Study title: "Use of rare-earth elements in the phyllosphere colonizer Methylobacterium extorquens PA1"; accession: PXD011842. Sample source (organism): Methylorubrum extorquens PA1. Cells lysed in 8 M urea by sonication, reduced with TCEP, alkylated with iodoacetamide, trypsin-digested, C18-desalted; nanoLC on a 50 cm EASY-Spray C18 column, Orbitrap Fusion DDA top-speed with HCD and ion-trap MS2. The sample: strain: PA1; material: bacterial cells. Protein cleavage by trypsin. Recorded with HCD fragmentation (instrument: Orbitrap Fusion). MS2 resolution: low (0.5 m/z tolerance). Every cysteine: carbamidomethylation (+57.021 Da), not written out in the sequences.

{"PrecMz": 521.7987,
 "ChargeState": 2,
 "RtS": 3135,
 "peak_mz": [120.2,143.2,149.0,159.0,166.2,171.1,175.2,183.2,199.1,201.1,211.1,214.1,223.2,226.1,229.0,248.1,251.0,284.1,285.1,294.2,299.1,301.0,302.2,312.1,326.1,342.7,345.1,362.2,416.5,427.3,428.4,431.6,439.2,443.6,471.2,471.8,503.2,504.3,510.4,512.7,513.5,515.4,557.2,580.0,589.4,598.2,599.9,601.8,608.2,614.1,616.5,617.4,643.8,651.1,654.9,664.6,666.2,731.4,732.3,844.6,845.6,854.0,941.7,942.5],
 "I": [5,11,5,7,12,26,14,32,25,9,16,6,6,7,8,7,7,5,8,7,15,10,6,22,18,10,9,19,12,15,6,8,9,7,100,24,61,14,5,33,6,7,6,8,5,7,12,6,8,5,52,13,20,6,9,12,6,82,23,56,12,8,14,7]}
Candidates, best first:
  TPLDLSIQR, high, 99%
Modified residues: none
Chemical formula: C45H79N13O15
Monoisotopic mass: 1041.5819 Da
Mass error: +0.9 ppm
Observed mass: 1041.583 Da
Residues the ladder does not order: S6-Q8
Matched peaks: {"a2": 171.1, "y1": 175.2, "b2": 199.1, "b3-H2O": 294.2, "b3": 312.1, "b4": 427.3, "y8(2+)": 471.2, "y4": 503.2, "y4+i": 504.3, "precursor-H2O(2+)": 512.7, "y5": 616.5, "y5+i": 617.4, "y6": 731.4, "y6+i": 732.3, "y7": 844.6, "y7+i": 845.6}